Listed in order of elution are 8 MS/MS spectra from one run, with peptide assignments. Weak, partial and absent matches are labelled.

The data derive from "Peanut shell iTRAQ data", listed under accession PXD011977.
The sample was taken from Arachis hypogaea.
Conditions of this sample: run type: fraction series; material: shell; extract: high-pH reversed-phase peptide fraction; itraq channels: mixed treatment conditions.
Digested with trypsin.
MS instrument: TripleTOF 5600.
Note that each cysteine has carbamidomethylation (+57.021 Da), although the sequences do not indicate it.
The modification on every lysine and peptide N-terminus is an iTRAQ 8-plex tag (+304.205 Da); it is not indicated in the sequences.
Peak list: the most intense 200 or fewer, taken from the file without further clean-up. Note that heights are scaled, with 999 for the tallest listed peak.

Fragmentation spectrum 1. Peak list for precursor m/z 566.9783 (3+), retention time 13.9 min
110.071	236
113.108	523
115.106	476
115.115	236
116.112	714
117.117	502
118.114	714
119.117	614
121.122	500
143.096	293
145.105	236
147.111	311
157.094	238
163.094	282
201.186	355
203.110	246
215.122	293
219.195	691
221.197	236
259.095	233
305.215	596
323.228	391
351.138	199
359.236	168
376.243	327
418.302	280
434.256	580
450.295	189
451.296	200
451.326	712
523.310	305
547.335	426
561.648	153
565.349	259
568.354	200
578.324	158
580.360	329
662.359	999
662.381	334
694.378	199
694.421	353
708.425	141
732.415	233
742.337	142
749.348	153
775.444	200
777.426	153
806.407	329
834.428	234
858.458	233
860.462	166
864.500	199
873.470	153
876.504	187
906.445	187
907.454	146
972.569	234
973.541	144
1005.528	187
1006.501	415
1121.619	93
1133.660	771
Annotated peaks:
- y1+, 451.326
- y2+, 580.360
- b1+, 434.256
- b2+, 547.335
- b3+, 662.359
- b4+, 775.444
- b5+, 876.504
- b6+, 1005.528
- y4-NH3+, 806.407
- reporter, 113.108
- reporter, 115.106
- reporter, 115.115
- reporter, 116.112
- reporter, 117.117
- reporter, 118.114
- reporter, 119.117
- reporter, 121.122
Best hit: EIDITENEK, fairly high; alternatively ELDLSEEQK, very low
More than one sequence is compatible with the scan.
Intensity explained: 41%; Cleavages seen: 8 of 8; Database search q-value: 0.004; From protein: Uncharacterized protein (Ahy_B06g084209, A0A444YRC5)

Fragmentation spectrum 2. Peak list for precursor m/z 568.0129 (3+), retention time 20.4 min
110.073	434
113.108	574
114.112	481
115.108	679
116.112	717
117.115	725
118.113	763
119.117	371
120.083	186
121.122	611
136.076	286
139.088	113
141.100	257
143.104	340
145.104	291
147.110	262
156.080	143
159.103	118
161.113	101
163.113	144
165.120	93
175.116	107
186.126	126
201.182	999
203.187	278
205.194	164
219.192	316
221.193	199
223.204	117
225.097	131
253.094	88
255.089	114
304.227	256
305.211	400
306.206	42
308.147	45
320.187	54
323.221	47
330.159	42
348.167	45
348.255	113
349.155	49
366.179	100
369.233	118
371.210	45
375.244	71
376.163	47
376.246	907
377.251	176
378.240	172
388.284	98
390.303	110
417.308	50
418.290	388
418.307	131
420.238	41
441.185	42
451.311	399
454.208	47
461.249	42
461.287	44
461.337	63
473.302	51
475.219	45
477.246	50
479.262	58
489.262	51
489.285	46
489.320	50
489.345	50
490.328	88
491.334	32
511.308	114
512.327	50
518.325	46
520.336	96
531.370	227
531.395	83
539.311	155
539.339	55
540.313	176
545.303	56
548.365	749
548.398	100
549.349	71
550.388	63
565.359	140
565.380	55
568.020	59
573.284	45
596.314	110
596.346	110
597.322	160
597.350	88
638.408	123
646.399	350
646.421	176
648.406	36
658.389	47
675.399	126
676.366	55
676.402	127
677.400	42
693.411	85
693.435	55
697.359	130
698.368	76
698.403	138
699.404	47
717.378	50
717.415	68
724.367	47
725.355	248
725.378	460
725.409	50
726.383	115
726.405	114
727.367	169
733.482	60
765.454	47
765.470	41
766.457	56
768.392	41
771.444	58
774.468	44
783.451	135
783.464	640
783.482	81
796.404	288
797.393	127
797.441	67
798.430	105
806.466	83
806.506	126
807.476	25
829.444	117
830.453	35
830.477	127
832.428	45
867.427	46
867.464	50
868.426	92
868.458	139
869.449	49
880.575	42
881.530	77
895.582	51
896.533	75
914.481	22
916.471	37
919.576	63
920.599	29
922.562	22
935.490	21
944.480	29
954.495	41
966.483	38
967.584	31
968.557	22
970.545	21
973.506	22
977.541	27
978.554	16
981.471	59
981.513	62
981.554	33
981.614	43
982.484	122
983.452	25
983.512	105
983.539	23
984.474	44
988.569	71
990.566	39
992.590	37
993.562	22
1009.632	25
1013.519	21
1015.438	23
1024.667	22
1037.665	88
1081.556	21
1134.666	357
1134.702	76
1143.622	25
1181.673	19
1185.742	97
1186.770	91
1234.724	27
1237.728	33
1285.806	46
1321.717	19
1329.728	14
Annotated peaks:
- y1+, 451.311
- y3+, 693.411
- y4+, 806.506
- y5+, 919.576
- b1+, 418.290
- b4+, 783.464
- b5+, 896.533
- b6+, 1009.632
- y3-H2O+, 675.399
- b4-H2O+, 765.454
- a1+, 390.303
- imm(H), 110.073
- tag ion, 305.211
- reporter, 113.108
- reporter, 114.112
- reporter, 115.108
- reporter, 116.112
- reporter, 117.115
- reporter, 118.113
- reporter, 119.117
- reporter, 121.122
Best hit: LHDLLLNQK, low

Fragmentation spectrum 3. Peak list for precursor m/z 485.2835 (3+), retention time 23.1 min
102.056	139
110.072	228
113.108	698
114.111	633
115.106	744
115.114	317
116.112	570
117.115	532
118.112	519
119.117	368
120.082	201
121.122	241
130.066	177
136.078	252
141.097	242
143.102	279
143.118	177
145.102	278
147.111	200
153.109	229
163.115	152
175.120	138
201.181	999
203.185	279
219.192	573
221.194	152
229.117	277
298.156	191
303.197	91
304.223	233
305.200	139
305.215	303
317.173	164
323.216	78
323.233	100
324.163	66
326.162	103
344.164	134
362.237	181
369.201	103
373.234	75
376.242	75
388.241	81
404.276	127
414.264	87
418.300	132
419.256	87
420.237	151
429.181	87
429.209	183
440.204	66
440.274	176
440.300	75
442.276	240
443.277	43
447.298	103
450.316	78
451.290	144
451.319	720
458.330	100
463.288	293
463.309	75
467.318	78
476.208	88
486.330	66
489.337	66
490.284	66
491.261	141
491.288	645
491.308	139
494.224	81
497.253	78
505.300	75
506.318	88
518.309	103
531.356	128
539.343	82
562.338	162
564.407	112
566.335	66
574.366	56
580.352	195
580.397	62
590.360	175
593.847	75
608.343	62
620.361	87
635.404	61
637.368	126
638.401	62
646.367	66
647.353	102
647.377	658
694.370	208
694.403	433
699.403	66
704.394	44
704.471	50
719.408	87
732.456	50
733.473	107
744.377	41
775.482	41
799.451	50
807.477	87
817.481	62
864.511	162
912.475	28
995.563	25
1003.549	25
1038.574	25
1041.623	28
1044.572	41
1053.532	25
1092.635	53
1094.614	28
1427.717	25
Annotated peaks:
- y1+, 451.319
- y2+, 580.352
- y3+, 637.368
- y4+, 694.403
- y5+, 807.477
- y6+, 864.511
- b1+, 491.288
- b2+, 590.360
- b3+, 647.377
- b5+, 817.481
- b7+, 1003.549
- y2-H2O+, 562.338
- y3-NH3+, 620.361
- a1+, 463.288
- reporter, 113.108
- reporter, 114.111
- reporter, 115.106
- reporter, 115.114
- reporter, 116.112
- reporter, 117.115
- reporter, 118.112
- reporter, 119.117
- reporter, 121.122
Best hit: WVGLGGEK, fairly high
Intensity explained: 41%; Cleavages seen: 7 of 7; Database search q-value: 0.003; From protein: Allene oxide synthase (Ahy_B10g106448, A0A444XAV7)

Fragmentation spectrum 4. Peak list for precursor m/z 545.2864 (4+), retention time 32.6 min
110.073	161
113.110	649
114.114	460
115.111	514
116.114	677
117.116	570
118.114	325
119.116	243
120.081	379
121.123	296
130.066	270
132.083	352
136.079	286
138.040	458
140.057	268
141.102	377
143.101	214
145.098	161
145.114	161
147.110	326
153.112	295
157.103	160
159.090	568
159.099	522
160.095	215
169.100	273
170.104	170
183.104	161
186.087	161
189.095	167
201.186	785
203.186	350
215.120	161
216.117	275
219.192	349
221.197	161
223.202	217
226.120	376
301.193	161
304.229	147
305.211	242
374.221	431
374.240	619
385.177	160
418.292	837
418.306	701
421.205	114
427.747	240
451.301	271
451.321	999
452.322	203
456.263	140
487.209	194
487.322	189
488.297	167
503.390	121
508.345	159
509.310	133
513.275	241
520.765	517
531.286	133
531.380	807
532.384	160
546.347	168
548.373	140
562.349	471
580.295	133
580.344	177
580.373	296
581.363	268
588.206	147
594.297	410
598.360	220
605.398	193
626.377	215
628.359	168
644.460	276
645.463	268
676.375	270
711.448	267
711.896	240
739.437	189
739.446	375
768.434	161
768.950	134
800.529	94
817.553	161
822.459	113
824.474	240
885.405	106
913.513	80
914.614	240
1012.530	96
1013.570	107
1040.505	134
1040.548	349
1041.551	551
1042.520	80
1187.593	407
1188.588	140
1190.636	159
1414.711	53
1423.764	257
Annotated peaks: no ion series assigned
Best hit: no reliable match

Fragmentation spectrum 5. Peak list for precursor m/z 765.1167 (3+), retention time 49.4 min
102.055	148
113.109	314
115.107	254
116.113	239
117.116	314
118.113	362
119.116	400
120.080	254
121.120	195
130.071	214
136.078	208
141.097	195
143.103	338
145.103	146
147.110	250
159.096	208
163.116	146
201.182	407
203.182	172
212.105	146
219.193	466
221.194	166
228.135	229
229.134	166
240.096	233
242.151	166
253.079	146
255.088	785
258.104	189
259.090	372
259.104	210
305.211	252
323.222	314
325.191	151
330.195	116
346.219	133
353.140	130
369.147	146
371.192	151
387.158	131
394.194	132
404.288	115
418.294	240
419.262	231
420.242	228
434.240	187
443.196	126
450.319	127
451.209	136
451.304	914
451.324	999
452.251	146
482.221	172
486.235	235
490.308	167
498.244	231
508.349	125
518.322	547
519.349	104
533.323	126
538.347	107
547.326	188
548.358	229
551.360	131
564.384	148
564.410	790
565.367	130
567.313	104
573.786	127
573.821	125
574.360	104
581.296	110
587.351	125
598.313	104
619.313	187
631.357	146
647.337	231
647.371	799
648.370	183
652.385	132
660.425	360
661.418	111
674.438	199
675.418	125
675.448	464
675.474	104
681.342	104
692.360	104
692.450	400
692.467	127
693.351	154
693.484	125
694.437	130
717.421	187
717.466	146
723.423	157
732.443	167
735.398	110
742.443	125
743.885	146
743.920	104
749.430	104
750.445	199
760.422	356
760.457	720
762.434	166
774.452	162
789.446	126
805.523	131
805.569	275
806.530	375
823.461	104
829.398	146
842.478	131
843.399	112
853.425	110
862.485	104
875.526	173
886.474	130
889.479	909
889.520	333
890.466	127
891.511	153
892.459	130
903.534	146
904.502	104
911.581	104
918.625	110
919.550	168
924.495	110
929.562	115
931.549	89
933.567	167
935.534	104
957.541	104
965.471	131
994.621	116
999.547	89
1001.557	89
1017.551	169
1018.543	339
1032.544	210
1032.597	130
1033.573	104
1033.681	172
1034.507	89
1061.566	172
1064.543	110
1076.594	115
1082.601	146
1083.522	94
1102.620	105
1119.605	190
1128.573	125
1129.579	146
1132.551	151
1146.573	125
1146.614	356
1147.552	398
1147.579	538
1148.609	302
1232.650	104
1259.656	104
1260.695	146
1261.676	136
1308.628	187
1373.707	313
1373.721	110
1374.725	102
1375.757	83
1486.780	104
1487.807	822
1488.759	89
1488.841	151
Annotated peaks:
- y1+, 451.324
- y2+, 538.347
- y10++, 760.457
- b1+, 418.294
- b3+, 660.425
- b4+, 774.452
- b6+, 1017.551
- b7+, 1146.614
- b9+, 1373.707
- b10++, 743.920
- y7-H2O++, 565.367
- b6-H2O+, 999.547
- b7-H2O+, 1128.573
- b7-NH3+, 1129.579
- b10-NH3++, 735.398
- imm(E), 102.055
- tag ion, 305.211
- reporter, 113.109
- reporter, 115.107
- reporter, 116.113
- reporter, 117.116
- reporter, 118.113
- reporter, 119.116
- reporter, 121.120
Best hit: IIENNEEARIRLSK, low

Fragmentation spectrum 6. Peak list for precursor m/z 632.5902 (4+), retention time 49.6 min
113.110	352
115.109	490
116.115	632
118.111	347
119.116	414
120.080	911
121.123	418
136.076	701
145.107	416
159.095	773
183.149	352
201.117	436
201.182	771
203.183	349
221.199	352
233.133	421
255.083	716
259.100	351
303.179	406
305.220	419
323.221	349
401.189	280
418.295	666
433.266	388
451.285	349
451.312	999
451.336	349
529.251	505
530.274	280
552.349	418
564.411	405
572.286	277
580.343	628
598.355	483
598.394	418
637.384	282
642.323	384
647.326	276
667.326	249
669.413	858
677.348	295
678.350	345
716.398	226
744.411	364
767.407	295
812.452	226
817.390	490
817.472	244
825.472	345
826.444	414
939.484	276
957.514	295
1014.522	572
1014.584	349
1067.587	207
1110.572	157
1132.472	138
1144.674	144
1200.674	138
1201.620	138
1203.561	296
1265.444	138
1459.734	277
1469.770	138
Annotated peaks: no ion series assigned
Best hit: none found

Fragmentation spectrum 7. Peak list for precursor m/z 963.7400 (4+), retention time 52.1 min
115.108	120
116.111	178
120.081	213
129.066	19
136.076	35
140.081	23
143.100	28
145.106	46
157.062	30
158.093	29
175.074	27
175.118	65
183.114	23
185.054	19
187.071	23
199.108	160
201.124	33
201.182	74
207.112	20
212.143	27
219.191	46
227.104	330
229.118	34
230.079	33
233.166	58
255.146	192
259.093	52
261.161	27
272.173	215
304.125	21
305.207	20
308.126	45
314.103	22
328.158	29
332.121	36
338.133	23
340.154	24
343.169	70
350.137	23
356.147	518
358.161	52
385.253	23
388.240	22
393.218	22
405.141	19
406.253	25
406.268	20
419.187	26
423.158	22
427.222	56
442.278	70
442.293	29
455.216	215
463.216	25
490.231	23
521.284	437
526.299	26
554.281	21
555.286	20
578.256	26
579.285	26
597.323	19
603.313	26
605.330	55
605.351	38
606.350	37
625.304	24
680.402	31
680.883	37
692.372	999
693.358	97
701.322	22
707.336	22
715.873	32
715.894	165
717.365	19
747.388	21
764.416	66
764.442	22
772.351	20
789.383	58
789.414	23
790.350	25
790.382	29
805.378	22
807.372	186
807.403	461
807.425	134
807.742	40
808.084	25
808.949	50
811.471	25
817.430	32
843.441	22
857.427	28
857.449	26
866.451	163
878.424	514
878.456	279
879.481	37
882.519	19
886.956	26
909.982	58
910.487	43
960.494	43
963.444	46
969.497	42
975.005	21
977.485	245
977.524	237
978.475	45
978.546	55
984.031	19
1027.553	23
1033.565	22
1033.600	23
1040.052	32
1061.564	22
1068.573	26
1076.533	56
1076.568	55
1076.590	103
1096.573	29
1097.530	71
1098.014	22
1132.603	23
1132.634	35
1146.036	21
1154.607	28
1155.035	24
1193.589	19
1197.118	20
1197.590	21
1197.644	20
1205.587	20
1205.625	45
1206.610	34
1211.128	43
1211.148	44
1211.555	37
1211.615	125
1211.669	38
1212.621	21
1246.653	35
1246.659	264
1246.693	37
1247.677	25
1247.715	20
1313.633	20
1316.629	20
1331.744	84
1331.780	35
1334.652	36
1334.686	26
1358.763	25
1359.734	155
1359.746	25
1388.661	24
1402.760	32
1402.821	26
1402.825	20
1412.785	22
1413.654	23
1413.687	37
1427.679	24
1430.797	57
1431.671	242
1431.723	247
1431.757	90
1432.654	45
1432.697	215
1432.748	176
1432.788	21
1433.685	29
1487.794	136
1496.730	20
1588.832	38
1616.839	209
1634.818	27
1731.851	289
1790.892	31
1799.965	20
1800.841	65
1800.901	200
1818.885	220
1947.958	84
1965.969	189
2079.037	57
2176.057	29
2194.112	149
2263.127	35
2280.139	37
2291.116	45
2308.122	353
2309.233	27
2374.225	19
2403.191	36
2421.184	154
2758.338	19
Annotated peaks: no ion series assigned
Best hit: no peptide assigned

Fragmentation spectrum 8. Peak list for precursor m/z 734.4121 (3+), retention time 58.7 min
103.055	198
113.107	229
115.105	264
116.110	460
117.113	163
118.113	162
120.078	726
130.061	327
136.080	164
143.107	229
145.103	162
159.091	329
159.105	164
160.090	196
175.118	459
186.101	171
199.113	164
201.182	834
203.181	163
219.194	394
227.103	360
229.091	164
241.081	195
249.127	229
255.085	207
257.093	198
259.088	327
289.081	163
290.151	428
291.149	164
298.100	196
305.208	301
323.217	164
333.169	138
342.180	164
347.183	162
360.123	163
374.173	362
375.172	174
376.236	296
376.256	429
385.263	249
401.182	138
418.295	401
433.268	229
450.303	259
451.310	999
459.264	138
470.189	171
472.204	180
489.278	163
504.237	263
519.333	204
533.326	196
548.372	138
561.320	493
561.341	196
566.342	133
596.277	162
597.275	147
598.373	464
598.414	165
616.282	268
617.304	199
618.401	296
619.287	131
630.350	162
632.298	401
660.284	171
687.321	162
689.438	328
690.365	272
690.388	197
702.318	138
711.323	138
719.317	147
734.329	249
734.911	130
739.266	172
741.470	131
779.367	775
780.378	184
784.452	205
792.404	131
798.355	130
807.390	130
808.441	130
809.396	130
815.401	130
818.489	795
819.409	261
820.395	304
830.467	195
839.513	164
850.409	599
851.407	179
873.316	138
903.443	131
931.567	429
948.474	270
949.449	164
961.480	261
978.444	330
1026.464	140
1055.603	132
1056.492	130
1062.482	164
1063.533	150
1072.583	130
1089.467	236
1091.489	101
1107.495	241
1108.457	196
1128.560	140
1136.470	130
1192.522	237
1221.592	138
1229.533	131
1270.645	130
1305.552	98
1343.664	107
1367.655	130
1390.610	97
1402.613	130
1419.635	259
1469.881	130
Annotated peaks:
- y1+, 451.310
- y2+, 598.373
- y3+, 784.452
- y7+, 1270.645
- y10++, 792.404
- b1+, 418.295
- b2+, 519.333
- b3+, 618.401
- b4+, 689.438
- b5+, 818.489
- b6+, 931.567
- imm(W), 159.091
- tag ion, 305.208
- reporter, 113.107
- reporter, 115.105
- reporter, 116.110
- reporter, 117.113
- reporter, 118.113
Best hit: ITVAEILEDEWFK, medium